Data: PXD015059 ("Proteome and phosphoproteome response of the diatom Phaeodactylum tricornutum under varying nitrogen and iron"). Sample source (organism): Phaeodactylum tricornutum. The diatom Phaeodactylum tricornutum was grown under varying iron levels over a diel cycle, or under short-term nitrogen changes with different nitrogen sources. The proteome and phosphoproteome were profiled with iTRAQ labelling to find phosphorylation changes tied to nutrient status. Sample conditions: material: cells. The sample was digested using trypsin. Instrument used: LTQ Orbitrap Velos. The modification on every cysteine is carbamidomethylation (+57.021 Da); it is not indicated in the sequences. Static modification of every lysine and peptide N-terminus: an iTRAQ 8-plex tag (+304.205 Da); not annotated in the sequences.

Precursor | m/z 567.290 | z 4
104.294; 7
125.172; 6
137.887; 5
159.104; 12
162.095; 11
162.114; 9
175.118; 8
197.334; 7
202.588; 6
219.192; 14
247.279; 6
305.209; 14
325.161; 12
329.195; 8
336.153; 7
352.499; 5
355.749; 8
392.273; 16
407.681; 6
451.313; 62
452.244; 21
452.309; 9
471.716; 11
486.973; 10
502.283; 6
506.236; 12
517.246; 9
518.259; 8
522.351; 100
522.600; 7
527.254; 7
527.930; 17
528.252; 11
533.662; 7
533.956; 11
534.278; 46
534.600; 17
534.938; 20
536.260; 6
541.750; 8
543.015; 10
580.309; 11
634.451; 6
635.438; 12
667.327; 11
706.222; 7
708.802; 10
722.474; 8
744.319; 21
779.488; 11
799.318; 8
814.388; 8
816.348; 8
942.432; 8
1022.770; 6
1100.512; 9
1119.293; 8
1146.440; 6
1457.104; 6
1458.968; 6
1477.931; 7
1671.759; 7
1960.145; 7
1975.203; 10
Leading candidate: M[Oxidation]QSM[Oxidation]QSASDNAGSLAK, 0.90
Explained intensity: 33%
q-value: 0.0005
Protein: ATP synthase gamma chain, chloroplastic (ATPC, Q41075)
Location: 326-341
Assigned peaks:
104.294; 7 "unassigned"
125.172; 6 "unassigned"
137.887; 5 "unassigned"
159.104; 12 "unassigned"
162.095; 11 "unassigned"
162.114; 9 "unassigned"
175.118; 8 "unassigned"
197.334; 7 "unassigned"
202.588; 6 "unassigned"
219.192; 14 "unassigned"
247.279; 6 "unassigned"
305.209; 14 "unassigned"
325.161; 12 "unassigned"
329.195; 8 "unassigned"
336.153; 7 "unassigned"
352.499; 5 "unassigned"
355.749; 8 "unassigned"
392.273; 16 "unassigned"
407.681; 6 "unassigned"
451.313; 62 "y1"
452.244; 21 "b1"
452.309; 9 "unassigned"
471.716; 11 "unassigned"
486.973; 10 "unassigned"
502.283; 6 "unassigned"
506.236; 12 "unassigned"
517.246; 9 "unassigned"
518.259; 8 "unassigned"
522.351; 100 "y2"
522.600; 7 "unassigned"
527.254; 7 "unassigned"
527.930; 17 "unassigned"
528.252; 11 "unassigned"
533.662; 7 "unassigned"
533.956; 11 "unassigned"
534.278; 46 "unassigned"
534.600; 17 "unassigned"
534.938; 20 "unassigned"
536.260; 6 "unassigned"
541.750; 8 "unassigned"
543.015; 10 "unassigned"
580.309; 11 "b2"
634.451; 6 "unassigned"
635.438; 12 "y3"
667.327; 11 "b3"
706.222; 7 "unassigned"
708.802; 10 "unassigned"
722.474; 8 "y4"
744.319; 21 "unassigned"
779.488; 11 "y5"
799.318; 8 "unassigned"
814.388; 8 "b4"
816.348; 8 "unassigned"
942.432; 8 "b5"
1022.770; 6 "unassigned"
1100.512; 9 "b7"
1119.293; 8 "unassigned"
1146.440; 6 "unassigned"
1457.104; 6 "unassigned"
1458.968; 6 "unassigned"
1477.931; 7 "unassigned"
1671.759; 7 "unassigned"
1960.145; 7 "unassigned"
1975.203; 10 "unassigned"